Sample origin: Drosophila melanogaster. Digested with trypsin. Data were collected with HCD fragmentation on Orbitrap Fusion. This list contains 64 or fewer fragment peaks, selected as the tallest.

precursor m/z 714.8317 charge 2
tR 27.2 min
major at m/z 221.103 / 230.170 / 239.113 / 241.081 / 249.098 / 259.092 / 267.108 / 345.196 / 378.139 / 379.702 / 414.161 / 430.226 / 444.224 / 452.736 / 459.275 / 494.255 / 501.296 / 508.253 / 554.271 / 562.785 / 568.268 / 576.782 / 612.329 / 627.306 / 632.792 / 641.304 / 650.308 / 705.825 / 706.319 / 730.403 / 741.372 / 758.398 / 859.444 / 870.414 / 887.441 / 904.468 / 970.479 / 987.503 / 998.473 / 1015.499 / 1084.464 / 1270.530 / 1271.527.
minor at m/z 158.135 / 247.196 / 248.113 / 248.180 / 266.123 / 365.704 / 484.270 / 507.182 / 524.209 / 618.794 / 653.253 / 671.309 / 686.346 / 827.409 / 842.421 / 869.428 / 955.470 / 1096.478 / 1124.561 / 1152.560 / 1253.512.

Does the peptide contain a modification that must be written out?
Yes, specifically a TMT 6/10/11-plex tag on the N-terminus.

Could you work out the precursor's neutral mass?
Multiplying (m/z − 1.00728) by 2 gives a neutral mass of 1427.649 Da.

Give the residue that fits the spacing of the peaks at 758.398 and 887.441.
The gap comes to 129.043. The residue that fits is glutamate (E), residue mass 129.043.

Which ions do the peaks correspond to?
1015.499 = b6; 576.782 = b7 2+; 508.253 = b6 2+; 887.441 = b5; 414.161 = y3; 998.473 = b6-NH3; 641.304 = b8 2+; 987.503 = a6; 444.224 = b5 2+; 345.196 = b1; 706.319 = p-NH3 2+; 249.098 = internal-HE-H2O; 267.108 = internal-HE; 870.414 = b5-NH3; 568.268 = b7-NH3 2+; 741.372 = b4-NH3; 259.092 = y2-H2O; 501.296 = b2; 230.170 = tag ion; 758.398 = b4; 1084.464 = y8; 859.444 = a5; 612.329 = b3-NH3; 705.825 = p-H2O 2+; 632.792 = b8-NH3 2+; 239.113 = internal-HE-CO; 730.403 = a4; 379.702 = b4 2+; 1124.561 = a7; 524.209 = y4-H2O; 653.253 = y5-H2O; 1152.560 = b7; 266.123 = internal-QH; 484.270 = b2-NH3; 869.428 = b5-H2O

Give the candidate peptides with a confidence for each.
[TMT6plex]-DRQEEQHEE
Match probability: 0.99